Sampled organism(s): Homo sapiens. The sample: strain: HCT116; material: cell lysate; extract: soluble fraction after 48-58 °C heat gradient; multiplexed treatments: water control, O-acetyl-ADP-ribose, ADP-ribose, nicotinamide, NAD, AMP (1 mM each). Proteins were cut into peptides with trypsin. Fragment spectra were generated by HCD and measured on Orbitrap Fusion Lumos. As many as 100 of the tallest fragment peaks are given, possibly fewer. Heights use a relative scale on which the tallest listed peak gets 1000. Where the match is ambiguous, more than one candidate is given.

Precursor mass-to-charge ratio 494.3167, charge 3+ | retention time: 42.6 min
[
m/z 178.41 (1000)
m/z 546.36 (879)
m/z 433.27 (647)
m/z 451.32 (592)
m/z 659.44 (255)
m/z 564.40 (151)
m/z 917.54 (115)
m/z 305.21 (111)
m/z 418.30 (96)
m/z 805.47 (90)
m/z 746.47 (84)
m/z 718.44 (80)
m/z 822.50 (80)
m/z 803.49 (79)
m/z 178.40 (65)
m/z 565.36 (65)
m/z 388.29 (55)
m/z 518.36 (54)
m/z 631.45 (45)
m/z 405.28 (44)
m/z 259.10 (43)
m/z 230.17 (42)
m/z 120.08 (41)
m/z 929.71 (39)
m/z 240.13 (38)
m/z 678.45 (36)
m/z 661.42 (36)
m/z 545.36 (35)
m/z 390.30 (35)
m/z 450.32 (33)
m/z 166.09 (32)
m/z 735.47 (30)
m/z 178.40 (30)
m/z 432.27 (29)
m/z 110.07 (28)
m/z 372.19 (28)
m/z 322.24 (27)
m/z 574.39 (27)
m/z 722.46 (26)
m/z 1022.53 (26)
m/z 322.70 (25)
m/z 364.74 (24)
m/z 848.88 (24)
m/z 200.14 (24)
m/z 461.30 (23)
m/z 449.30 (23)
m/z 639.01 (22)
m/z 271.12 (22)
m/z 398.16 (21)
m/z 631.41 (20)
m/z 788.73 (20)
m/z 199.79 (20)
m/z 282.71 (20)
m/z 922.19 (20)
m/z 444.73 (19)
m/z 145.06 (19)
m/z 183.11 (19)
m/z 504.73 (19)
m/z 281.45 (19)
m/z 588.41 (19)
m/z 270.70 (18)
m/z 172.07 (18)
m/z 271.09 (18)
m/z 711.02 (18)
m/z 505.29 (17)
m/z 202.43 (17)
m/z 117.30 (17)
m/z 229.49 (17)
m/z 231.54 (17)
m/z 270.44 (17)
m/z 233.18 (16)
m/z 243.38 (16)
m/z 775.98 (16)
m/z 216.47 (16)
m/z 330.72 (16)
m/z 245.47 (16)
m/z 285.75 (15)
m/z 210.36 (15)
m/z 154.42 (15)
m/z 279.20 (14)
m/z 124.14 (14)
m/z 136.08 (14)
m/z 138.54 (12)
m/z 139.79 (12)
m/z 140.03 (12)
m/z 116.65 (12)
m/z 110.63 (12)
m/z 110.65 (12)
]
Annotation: y1 +K[+304.2071] (451.32), y2 +L (564.40), y2(2+) (282.71), y3 +N (678.45), y4 +G (735.47), y5 +S (822.50), b1 +[+304.2071]-Q (433.27), b2 +L (546.36), b3 +L (659.44), b4 +S (746.47), b5 +G (803.49), b6 +N (917.54), y3-NH3 (661.42), y4-NH3 (718.44), y5-NH3 (805.47), a1 (405.28), a2 (518.36), a3 (631.45), int SG (145.06), int GN (172.07), int SGN (259.10), int LSGN (372.19), intact tag (305.21)
Ranked matches:
  [+304.2071]-QLLSGNLK[+304.2071] - secure, 99%
Mods: a TMTpro tag on the N-terminus and a TMTpro tag on K8
Precursor error: +0.9 ppm
Backbone bonds with an ion: 7 of 7
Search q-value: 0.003
Residues whose order the peaks leave open: none